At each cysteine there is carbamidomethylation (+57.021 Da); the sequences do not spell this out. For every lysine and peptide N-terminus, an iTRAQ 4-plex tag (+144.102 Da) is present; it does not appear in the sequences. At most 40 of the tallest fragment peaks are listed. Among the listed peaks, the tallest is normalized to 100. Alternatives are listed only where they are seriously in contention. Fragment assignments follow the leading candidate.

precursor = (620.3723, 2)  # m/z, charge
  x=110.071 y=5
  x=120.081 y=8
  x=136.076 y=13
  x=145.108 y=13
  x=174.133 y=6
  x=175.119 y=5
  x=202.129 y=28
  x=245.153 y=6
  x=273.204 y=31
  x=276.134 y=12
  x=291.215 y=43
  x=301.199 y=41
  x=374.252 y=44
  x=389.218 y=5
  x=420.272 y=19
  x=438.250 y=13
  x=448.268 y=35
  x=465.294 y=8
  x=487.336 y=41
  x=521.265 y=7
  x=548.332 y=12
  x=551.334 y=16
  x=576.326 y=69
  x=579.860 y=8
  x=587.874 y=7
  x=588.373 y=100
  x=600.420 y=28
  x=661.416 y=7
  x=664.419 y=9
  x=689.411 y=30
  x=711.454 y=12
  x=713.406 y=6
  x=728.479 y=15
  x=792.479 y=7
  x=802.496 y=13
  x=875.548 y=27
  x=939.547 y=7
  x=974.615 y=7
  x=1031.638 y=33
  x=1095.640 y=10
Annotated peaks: 291.215 y1 +K, 438.250 y2 +M(ox), 551.334 y3 +L, 664.419 y4 +I, 792.479 y5 +Q, 939.547 y6 +F, 202.129 b1 +G, 301.199 b2 +V, 448.268 b3 +F, 576.326 b4 +Q, 689.411 b5 +I, 802.496 b6 +L, 374.252 y2-64, 487.336 y3-64, 600.420 y4-64, 728.479 y5-64, 875.548 y6-64, 974.615 y7-64, 273.204 a2, 420.272 a3, 548.332 a4, 661.416 a5, 588.373 p-64^2, 276.134 int FQ, 389.218 int FQI, 120.081 F immonium, 145.108 tag ion
Best match: GVFQILM(ox)K (0.99)
Mods: oxidation on M7
Formula: C52[13C]6H98N12[15N]2O13S
Monoisotopic mass: 1238.7301 Da
Precursor error: -0.0 ppm
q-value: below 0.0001
Source protein: Normal mucosa of esophagus-specific gene 1 protein (Nmes1, Q810Q5)
Observed mass: 1238.730 Da

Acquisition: Source organism: Mus musculus. Conditions of this sample: material: sperm; itraq mix: Cmtm4 knockout and wild type. enzyme=trypsin. Acquisition instrument: Q Exactive.